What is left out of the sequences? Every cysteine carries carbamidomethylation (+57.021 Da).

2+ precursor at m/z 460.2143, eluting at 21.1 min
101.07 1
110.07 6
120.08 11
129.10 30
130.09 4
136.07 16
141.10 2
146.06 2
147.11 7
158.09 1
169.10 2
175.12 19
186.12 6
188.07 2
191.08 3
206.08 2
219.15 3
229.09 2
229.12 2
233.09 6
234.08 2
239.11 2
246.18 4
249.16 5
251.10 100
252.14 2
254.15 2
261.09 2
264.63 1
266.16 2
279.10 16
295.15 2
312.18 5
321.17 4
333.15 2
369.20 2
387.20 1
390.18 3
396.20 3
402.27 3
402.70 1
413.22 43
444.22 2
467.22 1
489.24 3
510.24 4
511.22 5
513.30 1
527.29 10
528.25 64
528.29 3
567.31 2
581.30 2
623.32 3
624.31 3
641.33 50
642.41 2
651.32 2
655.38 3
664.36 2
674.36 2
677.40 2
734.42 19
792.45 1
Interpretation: DYIDTHR (prob. 0.99)
Error: -6.0 ppm
Bonds covered: 6 of 6
Protein: Cytidylate kinase (cmk, A5FG91)
Observed mass: 918.414 Da
Fragment assignments:
* 110.07 = imm(H)
* 136.07 = imm(Y)
* 158.09 = y1-NH3
* 175.12 = y1
* 229.12 = internal ID
* 239.11 = internal TH
* 251.10 = a2
* 261.09 = b2-H2O
* 264.63 = y4 2+
* 279.10 = b2
* 295.15 = y2-NH3
* 312.18 = y2
* 321.17 = y5 2+
* 396.20 = y3-NH3
* 402.70 = y6 2+
* 413.22 = y3
* 467.22 = internal IDTH
* 510.24 = y4-H2O
* 511.22 = y4-NH3
* 528.25 = y4
* 623.32 = y5-H2O
* 624.31 = y5-NH3
* 641.33 = y5
Looks chimeric with: GKGFQGVVK, charge 2, m/z 460.27; its peaks: y1 147.11, b2 186.12, y2 246.18, y4 402.27, b7 674.36, y6 677.40, y7 734.42

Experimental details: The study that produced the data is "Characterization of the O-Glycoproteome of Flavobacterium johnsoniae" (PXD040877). The sample was sourced from Flavobacterium johnsoniae UW101. Recorded for this sample: strain: UW101; material: soluble fraction; extract: SDS-PAGE gel bands, trypsin digest. Protein cleavage by trypsin. Data were collected on Orbitrap Fusion Lumos.